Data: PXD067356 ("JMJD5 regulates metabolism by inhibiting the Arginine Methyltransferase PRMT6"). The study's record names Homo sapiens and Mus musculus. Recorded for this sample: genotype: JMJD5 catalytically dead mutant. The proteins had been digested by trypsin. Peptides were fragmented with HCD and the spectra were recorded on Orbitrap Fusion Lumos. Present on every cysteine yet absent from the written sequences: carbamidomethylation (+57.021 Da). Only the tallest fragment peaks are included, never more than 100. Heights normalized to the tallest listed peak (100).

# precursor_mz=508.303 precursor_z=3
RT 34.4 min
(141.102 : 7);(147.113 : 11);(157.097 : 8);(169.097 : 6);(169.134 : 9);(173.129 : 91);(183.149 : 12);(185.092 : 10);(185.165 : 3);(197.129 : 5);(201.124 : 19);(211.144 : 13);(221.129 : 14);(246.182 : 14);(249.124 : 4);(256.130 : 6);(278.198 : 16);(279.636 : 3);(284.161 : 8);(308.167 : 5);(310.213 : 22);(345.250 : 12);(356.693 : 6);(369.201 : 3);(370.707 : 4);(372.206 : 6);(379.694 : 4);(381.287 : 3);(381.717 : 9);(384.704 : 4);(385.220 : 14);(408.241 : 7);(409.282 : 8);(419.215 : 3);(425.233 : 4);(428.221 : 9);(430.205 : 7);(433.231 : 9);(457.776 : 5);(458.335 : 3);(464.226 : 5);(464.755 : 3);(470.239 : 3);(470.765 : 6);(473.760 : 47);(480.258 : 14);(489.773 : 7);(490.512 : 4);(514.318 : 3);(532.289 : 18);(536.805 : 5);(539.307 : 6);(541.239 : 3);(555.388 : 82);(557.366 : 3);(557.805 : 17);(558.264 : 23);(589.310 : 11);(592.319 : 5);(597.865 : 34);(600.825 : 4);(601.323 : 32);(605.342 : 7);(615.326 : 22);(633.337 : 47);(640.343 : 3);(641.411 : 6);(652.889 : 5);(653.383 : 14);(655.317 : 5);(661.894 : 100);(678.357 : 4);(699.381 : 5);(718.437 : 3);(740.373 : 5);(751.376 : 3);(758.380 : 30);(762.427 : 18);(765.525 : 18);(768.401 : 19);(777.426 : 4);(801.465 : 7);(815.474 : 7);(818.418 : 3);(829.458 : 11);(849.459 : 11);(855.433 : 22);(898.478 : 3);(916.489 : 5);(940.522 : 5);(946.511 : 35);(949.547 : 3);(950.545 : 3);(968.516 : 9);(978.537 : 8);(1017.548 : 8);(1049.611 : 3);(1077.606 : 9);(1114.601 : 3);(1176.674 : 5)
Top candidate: SLQGRTDPIPIVVK
Assignment confidence: 99%
Chemical formula: C68H119N19O20
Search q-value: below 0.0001
Measured neutral mass: 1521.887 Da
Order not shown by the fragments: G4-D7
Labelled peaks:
m/z 147.113: y1
m/z 173.129: y3^2
m/z 183.149: internal-PI-CO
m/z 201.124: b2
m/z 211.144: internal-PI
m/z 246.182: y2
m/z 278.198: y5^2
m/z 310.213: internal-PIV
m/z 345.250: y3
m/z 379.694: b7^2
m/z 409.282: internal-PIVV
m/z 419.215: b8-H2O^2
m/z 428.221: b8^2
m/z 430.205: internal-GRTD
m/z 458.335: y4
m/z 470.239: internal-RTDP
m/z 555.388: y5
m/z 597.865: y11^2
m/z 652.889: y12-H2O^2
m/z 653.383: y12-NH3^2
m/z 661.894: y12^2
m/z 718.437: y13^2
m/z 740.373: b7-H2O
m/z 758.380: b7
m/z 765.525: y7
m/z 855.433: b8
m/z 940.522: a9
m/z 968.516: b9